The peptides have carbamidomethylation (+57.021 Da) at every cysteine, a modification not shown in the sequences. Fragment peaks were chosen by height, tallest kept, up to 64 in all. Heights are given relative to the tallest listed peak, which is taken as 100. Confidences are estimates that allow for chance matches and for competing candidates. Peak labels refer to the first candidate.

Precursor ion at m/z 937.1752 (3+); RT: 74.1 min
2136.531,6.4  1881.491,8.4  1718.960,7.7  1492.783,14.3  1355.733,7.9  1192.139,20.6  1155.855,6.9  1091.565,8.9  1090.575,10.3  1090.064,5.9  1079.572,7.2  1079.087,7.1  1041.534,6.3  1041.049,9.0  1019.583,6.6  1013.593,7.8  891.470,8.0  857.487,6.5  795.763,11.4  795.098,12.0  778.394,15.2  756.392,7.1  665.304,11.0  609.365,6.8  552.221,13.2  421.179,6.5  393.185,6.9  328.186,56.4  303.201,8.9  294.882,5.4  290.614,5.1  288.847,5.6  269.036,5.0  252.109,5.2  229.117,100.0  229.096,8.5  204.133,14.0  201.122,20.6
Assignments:
| m/z | ion |
|---|---|
| 204.133 | y2 +GK |
| 303.201 | y3 +V |
| 857.487 | y9 |
| 1013.593 | y10 +R |
| 1355.733 | y13 +NID |
| 1492.783 | y14 +H |
| 1718.960 | y16 +LI |
| 1079.087 | y20²⁺ |
| 1192.139 | y22²⁺ +PE |
| 229.117 | b2 +VE |
| 328.186 | b3 +V |
| 1091.565 | b10 |
| 201.122 | a2 |
| 252.109 | internal HN |
| 421.179 | internal PEGH |
| 552.221 | internal PEGHM |
| 665.304 | internal PEGHML |
Ranking:
1. VEVVPEGHMLLIHNIDRPGVIGMVGK: 90%
Mods: none
Elemental formula: C125H209N35O34S2
Mass error: -3.7 ppm
Explained intensity: 66%
Bonds covered: 11 of 25
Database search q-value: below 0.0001
Protein: D-3-phosphoglycerate dehydrogenase (serA, A0A0K2GHQ9)
Position in protein: 450-475
Order not shown by the fragments: V1-E2, P5-E6, G7-L10, N14-D16, P18-M23, G25-K26

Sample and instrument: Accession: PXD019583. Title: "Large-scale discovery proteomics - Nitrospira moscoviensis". Organism: Nitrospira moscoviensis. Experimental condition: run type: fraction series; strain: M-1; genome: NZ_CP011801.1; material: cells; medium: NOB mineral salts medium with nitrite; setting: membrane bioreactor, steady state; extract: soluble protein fraction, high pH reversed-phase fractionated; fraction: high pH fraction 8. The digest was prepared with trypsin. These spectra were measured on Q Exactive.